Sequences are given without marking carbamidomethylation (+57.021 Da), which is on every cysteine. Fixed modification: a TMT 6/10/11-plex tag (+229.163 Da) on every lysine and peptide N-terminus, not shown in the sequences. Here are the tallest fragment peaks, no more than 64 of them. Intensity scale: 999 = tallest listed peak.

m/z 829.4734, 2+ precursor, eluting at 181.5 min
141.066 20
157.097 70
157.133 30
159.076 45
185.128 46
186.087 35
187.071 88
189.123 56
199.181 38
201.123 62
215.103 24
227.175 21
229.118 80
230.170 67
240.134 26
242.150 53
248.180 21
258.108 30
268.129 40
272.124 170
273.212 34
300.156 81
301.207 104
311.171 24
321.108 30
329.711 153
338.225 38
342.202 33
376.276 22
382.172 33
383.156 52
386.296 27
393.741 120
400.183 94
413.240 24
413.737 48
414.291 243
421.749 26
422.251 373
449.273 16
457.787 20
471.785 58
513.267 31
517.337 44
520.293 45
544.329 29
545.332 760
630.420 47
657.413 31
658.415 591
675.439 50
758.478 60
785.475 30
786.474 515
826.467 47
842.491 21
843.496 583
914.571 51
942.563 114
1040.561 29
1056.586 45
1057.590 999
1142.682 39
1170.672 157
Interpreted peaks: 189.123 = y2, 301.207 = b1, 414.291 = b2, 545.332 = b3, 658.415 = b4, 786.474 = b5, 843.496 = b6, 942.563 = b7, 1057.590 = b8, 1170.672 = b9, 826.467 = b6-NH3, 1040.561 = b8-NH3, 273.212 = a1, 386.296 = a2, 517.337 = a3, 630.420 = a4, 758.478 = a5, 914.571 = a7, 1142.682 = a9, 157.097 = internal GV, 157.133 = internal LA-CO, 159.076 = internal AD-CO, 185.128 = internal LA, 186.087 = internal QG, 187.071 = internal AD, 199.181 = internal LL-CO, 201.123 = internal DL-CO, 215.103 = internal VD, 227.175 = internal LL, 229.118 = internal DL, 242.150 = internal LQ, 258.108 = internal ADA, 272.124 = internal GVD, 300.156 = internal LAD, 342.202 = internal DLL, 400.183 = internal QGVD, 413.240 = internal DLLA, 230.170 = tag ion
Match: ALMLQGVDLLADAV, confident
Mods: only the fixed ones; Elemental formula: C71[13C]4H129N16[15N]O22S; Share of listed intensity explained: 80%; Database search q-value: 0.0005; Protein's organism: Homo sapiens; Observed mass: 1656.932 Da; Peptide ends: one end was not made by the enzyme; Order not shown by the fragments: L10-D12, A13-V14

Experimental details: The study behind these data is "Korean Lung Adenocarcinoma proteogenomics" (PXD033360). The sample was prepared from Homo sapiens. Sample details: material: lung tissue; clinical group: never-smoker lung adenocarcinoma without EGFR or ALK alteration; extract: tryptic peptides, high-pH reversed-phase fraction, global proteome; fraction: 10. The peptides come from proteins digested with trypsin. How were the spectra acquired? On Q Exactive, using HCD.